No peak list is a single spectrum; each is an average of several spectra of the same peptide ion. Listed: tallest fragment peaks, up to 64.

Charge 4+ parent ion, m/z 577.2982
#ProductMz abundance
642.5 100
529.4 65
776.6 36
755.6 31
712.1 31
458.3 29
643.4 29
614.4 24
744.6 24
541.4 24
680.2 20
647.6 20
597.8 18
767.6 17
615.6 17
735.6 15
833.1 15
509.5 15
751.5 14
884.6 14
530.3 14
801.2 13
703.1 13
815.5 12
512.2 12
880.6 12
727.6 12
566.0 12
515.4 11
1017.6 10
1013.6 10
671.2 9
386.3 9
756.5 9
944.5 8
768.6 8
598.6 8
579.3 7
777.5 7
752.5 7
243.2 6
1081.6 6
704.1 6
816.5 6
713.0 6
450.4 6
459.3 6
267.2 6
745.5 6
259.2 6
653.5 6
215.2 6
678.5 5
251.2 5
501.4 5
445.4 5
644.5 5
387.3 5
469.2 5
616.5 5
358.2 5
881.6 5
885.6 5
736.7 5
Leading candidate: RWDALLEEVIHEHVEM[Oxidation]RK (0.99)
Modified residues: oxidation on M16
Elemental formula: C101H160N30O30S
Theoretical neutral mass: 2305.1637 Da
Matched intensity: 66%
Source protein: Cytochrome P450 71C3 (CYP71C3, P93703)
Residues: 273-290
Peak labels:
mz,ion
450.4,y3
458.3,b3
459.3,b3 iso1
501.4,a4
529.4,b4
530.3,b4 iso1
541.4,y8++
579.3,y4
597.8,y9++
614.4,a5
642.5,b5
643.4,b5 iso1
647.6,y10++
678.5,y5
703.1,y11-H2O++
712.1,y11++
727.6,a6
755.6,b6
756.5,b6 iso1
767.6,y12-H2O++
776.6,y12++
815.5,y6
816.5,y6 iso1
833.1,y13++
880.6,y14-H2O++
884.6,b7
885.6,b7 iso1
944.5,y7
1013.6,b8
1081.6,y8

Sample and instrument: Species sampled: Zea mays. Fragmentation method: HCD. Fragment masses are of low resolution, good to about 0.5 m/z.